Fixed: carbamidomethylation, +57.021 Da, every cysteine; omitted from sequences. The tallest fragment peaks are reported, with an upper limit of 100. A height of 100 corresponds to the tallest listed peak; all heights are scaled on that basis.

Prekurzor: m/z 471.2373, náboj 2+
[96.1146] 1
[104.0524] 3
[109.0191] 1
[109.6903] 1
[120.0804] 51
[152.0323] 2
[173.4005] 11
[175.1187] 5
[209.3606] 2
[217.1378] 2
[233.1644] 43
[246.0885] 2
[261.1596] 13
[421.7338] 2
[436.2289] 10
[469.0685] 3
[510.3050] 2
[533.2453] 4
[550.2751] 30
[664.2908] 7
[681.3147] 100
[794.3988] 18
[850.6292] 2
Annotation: 175.1187 y1 +R, 436.2289 y3 +FN, 550.2751 y4 +N, 681.3147 y5 +M, 794.3988 y6 +L, 261.1596 b2 +FL, 533.2453 y4-NH3, 664.2908 y5-NH3, 233.1644 a2, 246.0885 internal MN, 104.0524 Imm-M, 120.0804 Imm-F
Proposed peptide: FLMNFNR
P(correct): 0.99
Also possible: none
Share of listed intensity explained: 90%
Cleavages seen: 5 of 6
Species: Ferrimicrobium acidiphilum
Residues the ladder does not order: F5-N6

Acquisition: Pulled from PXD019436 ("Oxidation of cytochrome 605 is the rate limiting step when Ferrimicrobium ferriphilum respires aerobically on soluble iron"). The sample comes from Ferrimicrobium acidiphilum DSM 19497. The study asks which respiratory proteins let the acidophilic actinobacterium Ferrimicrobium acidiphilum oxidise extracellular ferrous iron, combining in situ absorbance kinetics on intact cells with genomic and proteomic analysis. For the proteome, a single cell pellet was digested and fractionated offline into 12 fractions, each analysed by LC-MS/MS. Conditions of this sample: run type: fraction series; strain: DSM 19497; material: cells; fraction: basic reverse phase fraction 03. enzyme=trypsin. MS instrument: Orbitrap Fusion | fragmentation: HCD.